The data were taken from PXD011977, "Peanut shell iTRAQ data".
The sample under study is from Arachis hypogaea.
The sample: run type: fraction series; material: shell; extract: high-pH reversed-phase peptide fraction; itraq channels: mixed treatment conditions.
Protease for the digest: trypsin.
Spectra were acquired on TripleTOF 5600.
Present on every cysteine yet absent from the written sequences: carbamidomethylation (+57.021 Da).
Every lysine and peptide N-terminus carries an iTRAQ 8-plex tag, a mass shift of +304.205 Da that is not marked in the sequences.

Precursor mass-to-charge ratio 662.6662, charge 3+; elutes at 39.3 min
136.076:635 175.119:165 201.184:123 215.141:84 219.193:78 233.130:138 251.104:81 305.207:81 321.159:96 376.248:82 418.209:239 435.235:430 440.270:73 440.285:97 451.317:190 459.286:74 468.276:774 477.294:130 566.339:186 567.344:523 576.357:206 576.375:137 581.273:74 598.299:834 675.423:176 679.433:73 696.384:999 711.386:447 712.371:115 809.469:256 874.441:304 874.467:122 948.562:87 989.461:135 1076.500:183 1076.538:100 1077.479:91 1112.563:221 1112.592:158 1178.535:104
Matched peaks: 136.076 is imm Y | 175.119 is y1+ | 215.141 is int. LT | 321.159 is y2-NH3+ | 418.209 is y3-NH3+ | 435.235 is y3+ | 440.285 is a1+ | 468.276 is b1+ | 567.344 is b2+ | 581.273 is y4-NH3+ | 598.299 is y4+ | 696.384 is b3+ | 711.386 is y5+ | 809.469 is b4+ | 874.441 is y6+ | 989.461 is y7+ | 1076.500 is y8+ | 1112.592 is b7+
Possible peptides:
1) YVELTSDYIYPYR - almost certain
Modifications: only the fixed ones
Chemical formula: C87[13C]7H136N19[15N]O27
Theoretical neutral mass: 1985.0089 Da
Mass error: -16.2 ppm
Intensity explained: 71%
Bonds covered: 11 of 12
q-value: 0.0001
Order not fixed by the main ion series: P11-Y12